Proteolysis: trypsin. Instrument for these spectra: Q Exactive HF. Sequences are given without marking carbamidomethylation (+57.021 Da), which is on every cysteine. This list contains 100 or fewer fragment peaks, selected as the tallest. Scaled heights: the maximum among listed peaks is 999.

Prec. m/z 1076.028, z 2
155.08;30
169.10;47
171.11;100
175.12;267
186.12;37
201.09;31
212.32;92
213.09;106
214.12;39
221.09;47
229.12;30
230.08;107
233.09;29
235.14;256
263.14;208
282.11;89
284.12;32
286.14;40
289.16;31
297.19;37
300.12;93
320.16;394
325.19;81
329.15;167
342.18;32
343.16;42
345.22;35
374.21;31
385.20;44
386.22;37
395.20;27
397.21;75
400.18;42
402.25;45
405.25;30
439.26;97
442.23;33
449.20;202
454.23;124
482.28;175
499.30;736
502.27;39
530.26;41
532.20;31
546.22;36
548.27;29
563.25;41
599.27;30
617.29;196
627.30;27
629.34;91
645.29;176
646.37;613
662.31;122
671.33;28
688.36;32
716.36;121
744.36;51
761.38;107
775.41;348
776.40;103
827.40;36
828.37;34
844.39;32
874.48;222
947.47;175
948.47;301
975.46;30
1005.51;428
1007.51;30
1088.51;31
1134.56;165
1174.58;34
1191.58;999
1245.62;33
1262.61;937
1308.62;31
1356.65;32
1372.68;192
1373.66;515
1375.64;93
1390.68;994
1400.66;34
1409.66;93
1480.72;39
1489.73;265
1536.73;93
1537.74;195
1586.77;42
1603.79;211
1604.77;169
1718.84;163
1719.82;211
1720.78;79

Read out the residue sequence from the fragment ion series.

The precursor at m/z 1076.028, charge 2+, has a neutral mass of 2150.041 Da.

Start at 19.018 (water plus a proton) and follow the y series from the C-terminus:
y1 175.12: +156.10 = R
y3 345.22: +170.10 = a gap, perhaps A + V, or G + L/I
y4 402.25: +57.03 = G
y5 499.30: +97.05 = P
y6 646.37: +147.07 = F
y7 775.41: +129.04 = E
y8 874.48: +99.07 = V
y9 1005.51: +131.03 = M
y10 1134.56: +129.05 = E
y11 1191.58: +57.02 = G
y12 1262.61: +71.03 = A
y13 1390.68: +128.07 = Q
y14 1489.73: +99.05 = V
y15 1603.79: +114.06 = N
Step from the last y ion to MH+: 547.26 = a stretch that the mass alone does not identify

b fragments, read from the N-terminus, starting with one proton (1.007):
b2 263.14: +262.13 = a gap, perhaps V + Y
b3 320.16: +57.02 = G
b5 548.27: +228.11 = a gap, perhaps D + L/I, or E + V, or M + P
b6 662.31: +114.04 = N
b7 761.38: +99.07 = V

From these steps alone: <gap 262.13>G<gap 228.11>NVQAGEMVEFPG<gap 170.10>R.

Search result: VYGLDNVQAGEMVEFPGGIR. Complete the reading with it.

262.13 = VY (calculated 262.132)
228.11 = LD (calculated 228.111)
170.10 = GI (calculated 170.106)
Whole peptide: calculated 2150.047 Da, measured 2150.041.

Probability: 99%
Labelled peaks:
internal PG 155.08
internal GL 171.11
y_1 175.12
internal NV-CO 186.12
internal NV 214.12
internal YG 221.09
internal LD 229.12
internal DN 230.08
a_2 235.14
b_2 263.14
internal GLD 286.14
b_3 320.16
internal PGGI 325.19
internal DNV 329.15
internal NVQ 342.18
internal LDN 343.16
y_3 345.22
internal GLDN 400.18
y_4 402.25
internal LDNV 442.23
internal YGLD 449.20
y_5 499.30
b_5-H2O 530.26
b_5 548.27
y_6-NH3 629.34
b_6-NH3 645.29
y_6 646.37
b_6 662.31
b_7-NH3 744.36
b_7 761.38
y_7 775.41
y_8 874.48
y_9 1005.51
y_10 1134.56
y_11-NH3 1174.58
y_11 1191.58
y_12-NH3 1245.62
y_12 1262.61
y_13-H2O 1372.68
y_13-NH3 1373.66
y_13 1390.68
y_14 1489.73
y_15-NH3 1586.77
y_15 1603.79
y_16 1718.84